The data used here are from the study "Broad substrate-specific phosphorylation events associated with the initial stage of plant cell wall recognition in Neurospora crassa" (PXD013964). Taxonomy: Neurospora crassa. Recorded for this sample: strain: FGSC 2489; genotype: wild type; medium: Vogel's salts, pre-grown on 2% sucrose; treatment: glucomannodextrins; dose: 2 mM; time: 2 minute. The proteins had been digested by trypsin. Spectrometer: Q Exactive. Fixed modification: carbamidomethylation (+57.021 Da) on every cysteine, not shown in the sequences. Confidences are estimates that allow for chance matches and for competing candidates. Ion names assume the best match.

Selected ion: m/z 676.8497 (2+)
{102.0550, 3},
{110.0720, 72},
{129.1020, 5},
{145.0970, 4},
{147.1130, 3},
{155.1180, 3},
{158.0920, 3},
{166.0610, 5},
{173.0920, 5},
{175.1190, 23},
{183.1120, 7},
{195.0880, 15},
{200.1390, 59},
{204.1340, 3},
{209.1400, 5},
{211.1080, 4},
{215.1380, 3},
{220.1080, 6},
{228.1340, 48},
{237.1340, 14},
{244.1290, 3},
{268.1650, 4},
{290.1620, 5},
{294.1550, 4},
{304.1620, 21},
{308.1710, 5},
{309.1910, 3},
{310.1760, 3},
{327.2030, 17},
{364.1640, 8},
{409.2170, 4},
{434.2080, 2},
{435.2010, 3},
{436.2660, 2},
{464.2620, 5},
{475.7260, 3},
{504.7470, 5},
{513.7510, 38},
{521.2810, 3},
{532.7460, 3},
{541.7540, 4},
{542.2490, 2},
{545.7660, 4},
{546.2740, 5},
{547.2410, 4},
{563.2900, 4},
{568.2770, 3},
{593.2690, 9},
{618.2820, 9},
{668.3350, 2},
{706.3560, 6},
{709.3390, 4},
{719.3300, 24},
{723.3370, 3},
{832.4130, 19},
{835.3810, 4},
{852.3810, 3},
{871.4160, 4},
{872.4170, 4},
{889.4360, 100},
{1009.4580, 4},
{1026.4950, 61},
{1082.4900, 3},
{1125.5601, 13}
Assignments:
175.12 y1
304.16 y2
547.24 y4
618.28 y5
719.33 y6
832.41 y7
889.44 y8
1026.50 y9
513.75 y9++
1125.56 y10
563.29 y10++
228.13 b2
327.20 b3
464.26 b4
521.28 b5
158.09 y1-NH3
871.42 y8-H2O
872.42 y8-NH3
1009.46 y9-NH3
504.75 y9-H2O++
211.11 b2-NH3
309.19 b3-H2O
310.18 b3-NH3
200.14 a2
436.27 a4
668.34 precursor-NH3++
145.10 internal-TA-CO
173.09 internal-TA
195.09 internal-HG
209.14 internal-VH-CO
215.14 internal-LT
237.13 internal-VH
294.16 internal-VHG
308.17 internal-HGL
409.22 internal-HGLT
102.06 imm(E)
110.07 imm(H)
Assignment: NLVHGLTANEER
Certainty: very high, 99%
Precursor mass error: +0.3 ppm; Backbone bonds with an ion: 9 of 11; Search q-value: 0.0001; Protein: fumarate hydratase (tca-14, Q7S3Z6); Protein positions: 452-463